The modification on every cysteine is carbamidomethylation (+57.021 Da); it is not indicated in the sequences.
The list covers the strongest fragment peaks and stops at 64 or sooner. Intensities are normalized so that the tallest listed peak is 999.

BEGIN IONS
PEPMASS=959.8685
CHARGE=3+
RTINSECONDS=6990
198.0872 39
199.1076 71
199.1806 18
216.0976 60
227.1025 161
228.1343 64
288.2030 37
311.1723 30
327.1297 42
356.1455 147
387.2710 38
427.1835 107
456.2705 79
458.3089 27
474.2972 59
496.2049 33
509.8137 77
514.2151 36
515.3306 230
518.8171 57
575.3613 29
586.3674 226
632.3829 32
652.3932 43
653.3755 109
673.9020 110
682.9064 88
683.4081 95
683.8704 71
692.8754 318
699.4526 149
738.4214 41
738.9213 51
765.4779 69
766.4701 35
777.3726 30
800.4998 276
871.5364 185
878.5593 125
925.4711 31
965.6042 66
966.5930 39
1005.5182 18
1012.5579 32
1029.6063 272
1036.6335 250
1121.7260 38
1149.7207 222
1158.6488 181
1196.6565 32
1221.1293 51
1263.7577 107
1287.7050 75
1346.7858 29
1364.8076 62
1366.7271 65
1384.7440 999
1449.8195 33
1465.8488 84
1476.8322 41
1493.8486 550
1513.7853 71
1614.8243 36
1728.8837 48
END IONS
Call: LWRPVLLSALNTEPEEASATLAGAVLR (99%)
Chemical formula: C129H213N35O39; Mass error: +2.7 ppm; Explained intensity: 90%; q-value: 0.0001; Stretches of unproven order: L1-R3, P4-V5, S8-A9, P14-E15, A17-S18, L26-R27
Peak annotations:
288.2030  y2
387.2710  y3
458.3089  y4
515.3306  y5
586.3674  y6
699.4526  y7
800.4998  y8
871.5364  y9
1029.6063  y11
1158.6488  y12
1384.7440  y14
692.8754  y14^2
1513.7853  y15
1614.8243  y16
1728.8837  y17
456.2705  b3
652.3932  b5
765.4779  b6
878.5593  b7
1036.6335  b9
518.8171  b9^2
1149.7207  b10
575.3613  b10^2
1263.7577  b11
632.3829  b11^2
1364.8076  b12
682.9064  b12^2
1493.8486  b13
1366.7271  y14-H2O
683.8704  y14-H2O^2
474.2972  b8-H2O^2
509.8137  b9-H2O^2
1346.7858  b12-H2O
673.9020  b12-H2O^2
1476.8322  b13-NH3
738.4214  b13-H2O^2
738.9213  b13-NH3^2
1121.7260  a10
1465.8488  a13
198.0872  internal NT-H2O
199.1076  internal EP-CO
216.0976  internal NT
227.1025  internal EP
228.1343  internal LN
356.1455  internal EPE
427.1835  internal PEEA
514.2151  internal PEEAS
683.4081  b12^2 13C

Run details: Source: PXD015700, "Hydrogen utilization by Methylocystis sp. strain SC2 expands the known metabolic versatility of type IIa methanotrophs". The sample under study is from Methylocystis hydrogenophila. Cell pellets lysed by sonication in 2% sodium deoxycholate with TCEP at 95 °C, alkylated with iodoacetamide, digested with LysC and trypsin, SDC removed with TFA, C18 desalted; label-free LC-MS/MS on Q Exactive. Conditions of this sample: strain: SC2; material: cells. enzyme=trypsin. For these measurements the instrument was Q Exactive.